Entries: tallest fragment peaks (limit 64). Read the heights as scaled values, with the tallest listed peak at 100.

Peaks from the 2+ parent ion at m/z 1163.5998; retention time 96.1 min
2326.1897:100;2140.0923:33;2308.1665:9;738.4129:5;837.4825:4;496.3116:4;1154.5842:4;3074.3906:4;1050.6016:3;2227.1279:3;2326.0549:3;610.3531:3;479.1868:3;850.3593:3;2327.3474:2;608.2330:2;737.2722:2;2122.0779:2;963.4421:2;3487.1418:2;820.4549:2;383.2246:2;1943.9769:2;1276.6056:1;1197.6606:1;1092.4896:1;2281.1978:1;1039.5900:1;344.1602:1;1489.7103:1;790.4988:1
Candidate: VSPVINQVNVLAELLEEGDC(cam)K, probability 0.99
PTMs: carbamidomethylation on C20
Molecular formula: C100H168N26O35S
Calculated mass: 2325.1886 Da
Mass error: -1.5 ppm
Backbone bonds with an ion: 14 of 20
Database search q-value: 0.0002
Measured neutral mass: 2325.185 Da
Order taken from the database: P3-V4, N9-V10, L11-A12, G18-K21
Marked peaks:
* 479.19 = y4
* 608.23 = y5 +E
* 737.27 = y6 +E
* 850.36 = y7 +L
* 963.44 = y8 +L
* 1092.49 = y9 +E
* 1276.61 = y11 +LA
* 1489.71 = y13 +NV
* 1943.98 = y17
* 2140.09 = y19 +PV
* 2227.13 = y20 +S
* 383.22 = b4
* 496.31 = b5 +I
* 610.35 = b6 +N
* 738.41 = b7 +Q
* 837.48 = b8 +V
* 1050.60 = b10 +NV
* 2122.08 = y19-H2O
* 820.45 = b8-NH3
* 1154.58 = parent-H2O^2
* 2326.19 = parent

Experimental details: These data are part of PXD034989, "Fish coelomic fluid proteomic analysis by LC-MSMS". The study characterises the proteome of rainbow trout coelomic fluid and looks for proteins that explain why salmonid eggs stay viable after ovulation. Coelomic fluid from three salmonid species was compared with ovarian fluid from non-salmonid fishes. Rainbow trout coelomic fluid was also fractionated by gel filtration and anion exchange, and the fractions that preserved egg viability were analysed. The peptides result from digestion with trypsin. Tandem mass spectra were obtained on timsTOF Pro.